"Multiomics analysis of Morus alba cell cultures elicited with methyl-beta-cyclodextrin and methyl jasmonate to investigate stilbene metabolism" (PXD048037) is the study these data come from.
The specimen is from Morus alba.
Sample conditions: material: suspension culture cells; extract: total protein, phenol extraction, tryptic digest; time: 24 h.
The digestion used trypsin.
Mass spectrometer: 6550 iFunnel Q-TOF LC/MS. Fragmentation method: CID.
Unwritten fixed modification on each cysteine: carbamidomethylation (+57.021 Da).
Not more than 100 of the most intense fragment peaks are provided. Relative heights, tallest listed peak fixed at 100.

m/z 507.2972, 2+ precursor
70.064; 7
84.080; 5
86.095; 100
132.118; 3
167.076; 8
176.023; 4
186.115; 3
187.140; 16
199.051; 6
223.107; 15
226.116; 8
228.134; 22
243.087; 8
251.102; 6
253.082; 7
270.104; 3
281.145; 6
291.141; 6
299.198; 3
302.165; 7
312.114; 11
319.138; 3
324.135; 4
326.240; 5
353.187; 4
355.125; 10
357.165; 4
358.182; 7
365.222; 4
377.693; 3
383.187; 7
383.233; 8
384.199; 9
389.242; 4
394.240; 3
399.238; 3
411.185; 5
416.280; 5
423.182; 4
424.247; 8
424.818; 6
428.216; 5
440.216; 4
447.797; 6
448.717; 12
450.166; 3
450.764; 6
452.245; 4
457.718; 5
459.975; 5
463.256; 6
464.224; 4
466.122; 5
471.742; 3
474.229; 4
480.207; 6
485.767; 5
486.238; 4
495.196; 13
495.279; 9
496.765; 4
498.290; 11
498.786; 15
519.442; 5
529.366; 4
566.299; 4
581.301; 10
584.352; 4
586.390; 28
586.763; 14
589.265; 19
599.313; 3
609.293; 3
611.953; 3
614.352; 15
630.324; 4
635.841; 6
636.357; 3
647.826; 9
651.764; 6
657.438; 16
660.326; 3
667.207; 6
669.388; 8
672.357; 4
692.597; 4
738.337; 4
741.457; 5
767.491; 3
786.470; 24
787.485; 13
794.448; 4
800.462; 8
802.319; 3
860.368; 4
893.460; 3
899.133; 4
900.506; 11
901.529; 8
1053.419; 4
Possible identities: {"INEAGIVLGK": "90%"}
Theoretical neutral mass: 1012.5917 Da
Share of listed intensity explained: 34%
Protein: 2-isopropylmalate synthase (L484_024708, W9R4M5)
Protein positions: 425-434
Explained peaks: 86.095 -> imm(L/I); 586.390 -> y6; 786.470 -> y8; 228.134 -> b2; 657.438 -> y7; 498.786 -> precursor-NH3^2; 900.506 -> y9; 498.290 -> precursor-H2O^2; 581.301 -> b6-NH3; 450.764 -> y9^2; 411.185 -> b4-NH3; 84.080 -> imm(K-NH3); 428.216 -> b4; 416.280 -> y4; 529.366 -> y5